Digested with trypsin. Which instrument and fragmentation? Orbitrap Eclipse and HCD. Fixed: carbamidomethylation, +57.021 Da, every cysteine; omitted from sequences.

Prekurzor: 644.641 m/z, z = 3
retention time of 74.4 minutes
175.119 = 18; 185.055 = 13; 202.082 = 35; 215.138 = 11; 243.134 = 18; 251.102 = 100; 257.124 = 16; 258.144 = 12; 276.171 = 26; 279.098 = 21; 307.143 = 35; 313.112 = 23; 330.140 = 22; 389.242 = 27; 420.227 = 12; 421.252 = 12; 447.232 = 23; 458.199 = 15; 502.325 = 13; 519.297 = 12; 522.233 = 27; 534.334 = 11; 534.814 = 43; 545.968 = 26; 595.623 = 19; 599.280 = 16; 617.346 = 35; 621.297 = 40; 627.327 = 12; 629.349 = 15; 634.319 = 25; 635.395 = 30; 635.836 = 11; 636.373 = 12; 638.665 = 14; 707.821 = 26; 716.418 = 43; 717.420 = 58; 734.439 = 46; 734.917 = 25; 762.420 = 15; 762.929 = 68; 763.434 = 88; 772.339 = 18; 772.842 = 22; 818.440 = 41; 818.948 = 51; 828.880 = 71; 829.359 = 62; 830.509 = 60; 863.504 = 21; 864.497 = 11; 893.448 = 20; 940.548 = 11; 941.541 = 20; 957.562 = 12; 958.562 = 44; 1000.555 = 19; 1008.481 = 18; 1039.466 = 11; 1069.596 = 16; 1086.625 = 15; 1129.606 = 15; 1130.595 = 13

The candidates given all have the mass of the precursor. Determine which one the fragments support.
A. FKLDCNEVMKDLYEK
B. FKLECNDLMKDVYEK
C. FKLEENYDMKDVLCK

The peptide is FKLEENYDMKDVLCK (C). Series b and y, matched ions: 3 for A, 4 for B and 13 for C.

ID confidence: confident
Fragment matches: 307.143: y2, 420.227: y3, 519.297: y4, 634.319: y5, 762.420: y6, 893.448: y7, 447.232: y7^2, 1008.481: y8, 707.821: y11^2, 772.339: y12^2, 828.880: y13^2, 595.623: y14^3, 276.171: b2, 1039.466: b8, 772.842: y12^2 iso1
Another precursor seems to contribute: SNQQLVDIIEK/2 at m/z 643.85, with 202.082: b2, 330.140: b3, 458.199: b4, 502.325: y4, 617.346: y5, 716.418: y6, 957.562: y8